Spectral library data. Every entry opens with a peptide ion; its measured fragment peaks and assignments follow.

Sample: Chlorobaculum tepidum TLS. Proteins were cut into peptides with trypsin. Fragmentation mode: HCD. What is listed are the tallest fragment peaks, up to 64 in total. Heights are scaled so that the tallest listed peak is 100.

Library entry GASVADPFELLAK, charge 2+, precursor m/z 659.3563
[1189.635,9] [y11]
[1117.672,12]
[1102.610,10] [y10]
[1016.627,16]
[1003.545,83] [y9]
[945.588,29]
[932.508,42] [y8]
[888.564,8]
[857.437,10]
[817.482,100] [y7]
[786.404,15]
[775.483,38]
[715.371,6]
[673.320,20]
[671.375,8] [int. PFELLA]
[628.415,17]
[602.282,19]
[600.340,16] [int. PFELL]
[580.743,6]
[573.359,12] [y5]
[571.277,12]
[560.234,9]
[519.234,5]
[489.201,5] [int. DPFE]
[487.255,15] [int. PFEL]
[459.261,7]
[444.319,15] [y4]
[439.382,5]
[437.585,5]
[431.889,6]
[413.859,5]
[412.183,8]
[409.245,11] [y7²⁺]
[409.172,5]
[397.281,6]
[384.191,5]
[374.172,20] [int. PFE]
[362.718,6]
[331.235,7] [y3]
[323.172,8]
[323.134,5]
[323.040,5]
[315.167,5] [b4]
[297.155,26] [b4-H2O]
[287.171,6] [a4]
[286.139,8] [int. VAD]
[285.197,7]
[284.125,5] [int. ADP]
[281.668,5]
[269.161,28]
[269.124,8]
[258.144,8] [int. ASV]
[252.135,7]
[246.180,7]
[245.128,12] [int. PF]
[240.134,9] [int. ASV-H2O]
[218.150,12] [y2]
[217.133,8] [int. PF-CO]
[216.098,36] [b3]
[215.139,5]
[201.123,17] [y2-NH3]
[201.087,8]
[198.087,35] [b3-H2O]
[187.108,21] [int. SV]
Assignment confidence: 99%

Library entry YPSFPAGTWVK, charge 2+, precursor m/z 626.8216
[1089.574,11] [y10]
[1026.538,3]
[1002.506,2]
[992.519,47] [y9]
[974.508,3] [y9-H2O]
[934.502,2]
[912.389,3]
[905.488,22] [y8]
[852.494,2]
[844.398,3]
[828.414,2]
[803.370,3] [b8-H2O]
[758.419,100] [y7]
[743.442,6]
[740.410,6] [y7-H2O]
[734.458,4]
[670.516,2]
[661.368,11] [y6]
[646.388,4]
[612.315,8] [int. PAGTWV]
[594.304,3]
[590.329,9] [y5]
[584.317,5]
[545.291,18] [y10²⁺]
[543.256,3]
[521.240,3]
[513.246,6] [int. PAGTW]
[495.233,8]
[487.758,4] [y9-H2O²⁺]
[485.248,3]
[477.213,4] [b4-H2O]
[467.229,8]
[453.248,6] [y8²⁺]
[449.219,5]
[432.261,8] [y3]
[381.213,3]
[379.714,14] [y7²⁺]
[357.177,3]
[353.219,4]
[348.155,10] [b3]
[332.160,8] [int. PSF]
[330.145,11] [b3-H2O]
[327.167,4] [int. PAGT]
[327.146,2]
[320.197,2]
[314.150,17] [int. PSF-H2O]
[309.156,3]
[304.164,3]
[288.135,3] [int. TW]
[274.606,2]
[270.181,2]
[261.123,15] [b2]
[253.710,2]
[246.181,6] [y2]
[244.093,3]
[240.135,2]
[235.107,3] [int. SF]
[233.128,18] [a2]
[226.119,4] [int. PAG]
[217.134,3]
[207.112,8] [int. SF-CO]
[199.181,3]
[185.165,3]
[185.092,16] [int. PS]
Assignment confidence: 99%

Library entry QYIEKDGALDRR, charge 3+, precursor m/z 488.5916
[1151.805,12]
[1097.129,12]
[842.429,15]
[668.357,13] [y11²⁺]
[646.326,11]
[586.823,64] [y10²⁺]
[553.801,11]
[542.306,12] [y4-NH3]
[530.282,88] [y9²⁺]
[521.773,9] [y9-NH3²⁺]
[521.278,14] [y9-H2O²⁺]
[516.245,14] [b4-H2O]
[482.588,84] [precursor-H2O³⁺]
[476.913,12]
[471.265,12]
[465.795,16]
[465.759,66] [y8²⁺]
[418.995,45]
[401.712,29] [y7²⁺]
[391.549,10] [y10³⁺]
[353.150,10]
[347.851,10]
[344.199,100] [y6²⁺]
[336.421,9]
[331.220,42] [y2]
[318.323,9]
[314.193,11] [y2-NH3]
[274.118,24] [b2-H2O]
[272.171,10]
[264.135,20] [a2]
[263.993,20]
[247.108,43]
[246.124,29]
[245.982,11]
[240.134,10]
Assignment confidence: 99%

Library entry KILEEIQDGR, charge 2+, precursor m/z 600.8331
[1096.257,2]
[1072.686,3]
[1072.563,34] [y9]
[1035.986,2]
[1015.506,3]
[969.523,5] [b8]
[959.480,100] [y8]
[946.655,2]
[859.427,6]
[846.395,36] [y7]
[838.372,2]
[828.384,4] [y7-H2O]
[760.362,3]
[736.740,2]
[726.438,2] [b6]
[717.353,18] [y6]
[680.277,2]
[613.356,2] [b5]
[596.783,2]
[592.319,3] [precursor-NH3²⁺]
[591.307,2]
[588.310,14] [y5]
[569.283,4]
[485.260,1] [int. ILEE]
[475.226,6] [y4]
[459.266,2]
[458.198,2] [y4-NH3]
[456.318,1]
[446.205,1]
[409.207,2]
[372.177,3] [int. LEE]
[365.885,2]
[356.216,2] [int. ILE]
[356.193,2]
[355.271,3] [b3]
[354.167,2] [int. LEE-H2O]
[347.168,4] [y3]
[337.260,3] [b3-H2O]
[327.276,2] [a3]
[313.224,3]
[303.204,2]
[287.136,2]
[262.139,2]
[259.092,2] [int. EE]
[257.428,2]
[244.093,3] [int. QD]
[243.134,3] [int. LE]
[242.186,5] [b2]
[242.150,6] [int. IQ]
[232.140,32] [y2]
[225.160,4] [b2-NH3]
[224.176,4] [b2-H2O]
[219.113,2]
[215.139,3] [int. LE-CO]
[215.114,1] [y2-NH3]
[214.191,5] [a2]
[213.124,1]
[207.113,1]
[201.123,3]
[199.181,2]
[197.165,18]
[185.165,3]
[185.129,3]
[183.076,2]
Assignment confidence: 99%

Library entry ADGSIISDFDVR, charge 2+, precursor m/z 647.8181
[1109.564,10] [y10 iso1]
[1108.558,7] [y10]
[1052.551,7]
[964.510,22] [y8]
[851.426,100] [y7]
[848.434,8]
[833.414,5] [y7-H2O]
[768.358,7]
[754.459,9]
[738.342,86] [y6]
[651.310,12] [y5]
[584.324,5]
[536.284,23] [y4]
[483.150,4]
[466.167,6]
[444.211,7] [b5]
[426.199,18] [b5-H2O]
[416.214,10] [a5]
[398.204,14]
[389.218,19] [y3]
[388.255,6]
[381.175,7]
[371.229,6] [int. GSII]
[355.162,10]
[350.973,4]
[331.126,12] [b4]
[313.115,36] [b4-H2O]
[300.155,6]
[295.104,18]
[286.104,8]
[285.120,8]
[274.187,88] [y2]
[267.371,4]
[261.161,6]
[260.197,7]
[260.087,7] [int. DGS]
[258.144,7] [int. GSI]
[257.161,6] [y2-NH3]
[253.476,4]
[244.093,13] [b3]
[242.077,9] [int. DGS-H2O]
[240.134,16] [int. GSI-H2O]
[235.645,5]
[203.418,4]
[201.124,8] [int. SI]
[199.181,9]
[187.071,27] [b2]
[186.266,4]
[183.149,5]
Assignment confidence: 99%

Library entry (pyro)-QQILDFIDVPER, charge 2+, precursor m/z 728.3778
[1452.067,11]
[1377.208,10]
[1320.141,8]
[990.488,32] [y8]
[913.896,9]
[875.463,24] [y7]
[711.418,26]
[615.311,19] [y5]
[581.292,16] [b5]
[554.335,10]
[532.326,33]
[515.298,100]
[500.283,46] [y4]
[489.456,8]
[472.293,15]
[466.263,8] [b4]
[407.266,11]
[401.214,45] [y3]
[384.187,8] [y3-NH3]
[358.214,17]
[353.182,45] [b3]
[346.852,8]
[342.203,15] [int. ILD]
[333.666,7]
[331.559,7]
[325.187,23] [a3]
[322.187,9]
[305.161,42]
[294.181,19]
[262.154,12]
[240.097,20] [b2]
[229.684,7]
[227.102,10]
[220.017,9]
[211.144,29]
[210.855,7]
[197.128,20]
[195.691,6]
[185.163,7]
[183.761,7]
[183.149,22]
Assignment confidence: 99%